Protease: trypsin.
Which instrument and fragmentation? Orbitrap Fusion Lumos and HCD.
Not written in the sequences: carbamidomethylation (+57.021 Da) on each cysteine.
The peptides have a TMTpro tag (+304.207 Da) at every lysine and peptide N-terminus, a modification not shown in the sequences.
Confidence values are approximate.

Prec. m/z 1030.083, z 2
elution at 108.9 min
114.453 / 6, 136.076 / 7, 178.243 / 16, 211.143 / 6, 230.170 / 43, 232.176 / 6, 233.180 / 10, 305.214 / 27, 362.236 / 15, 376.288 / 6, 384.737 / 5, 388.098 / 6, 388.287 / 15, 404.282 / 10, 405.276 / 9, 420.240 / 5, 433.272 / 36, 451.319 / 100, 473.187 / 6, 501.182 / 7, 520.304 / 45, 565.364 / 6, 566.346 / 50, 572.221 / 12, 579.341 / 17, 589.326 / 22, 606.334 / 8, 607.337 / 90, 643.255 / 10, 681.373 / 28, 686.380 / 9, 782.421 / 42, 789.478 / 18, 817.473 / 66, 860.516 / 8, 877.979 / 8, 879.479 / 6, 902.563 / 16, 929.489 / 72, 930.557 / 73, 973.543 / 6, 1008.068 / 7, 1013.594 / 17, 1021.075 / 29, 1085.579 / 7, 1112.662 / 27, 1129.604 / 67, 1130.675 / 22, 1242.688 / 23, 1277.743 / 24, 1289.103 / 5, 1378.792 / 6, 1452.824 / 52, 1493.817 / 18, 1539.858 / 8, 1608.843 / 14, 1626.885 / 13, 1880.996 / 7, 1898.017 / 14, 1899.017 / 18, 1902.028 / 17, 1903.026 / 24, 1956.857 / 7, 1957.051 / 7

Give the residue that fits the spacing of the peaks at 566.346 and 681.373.
gap=115.027; residue=aspartate (D); residue mass=115.027

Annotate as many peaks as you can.
y_1 +K at 451.32 | y_2 +D at 566.35 | y_3 +D at 681.37 | y_4 +T at 782.42 | y_5 +F at 929.49 | y_7 +TV at 1129.60 | y_8 +I at 1242.69 | y_10 +PL at 1452.82 | y_11 +S at 1539.86 | y_12 +S at 1626.89 | b_1 +G at 362.24 | b_2 +A at 433.27 | b_3 +S at 520.30 | b_4 +S at 607.34 | b_6 +PL at 817.47 | b_7 +I at 930.56 | b_9 +TV at 1130.68 | b_10 +F at 1277.74 | b_11 +T at 1378.79 | b_12 +D at 1493.82 | b_13 +D at 1608.84 | b_4-H2O at 589.33 | b_5-H2O at 686.38 | b_8-H2O at 1013.59 | b_9-H2O at 1112.66 | a_2 at 405.28 | a_4 at 579.34 | a_6 at 789.48 | a_7 at 902.56 | prec-H2O^2+ at 1021.08 | PL internal at 211.14 | whole tag at 305.21

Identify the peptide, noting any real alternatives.
GASSPLITVFTDDK
Posterior probability: 99%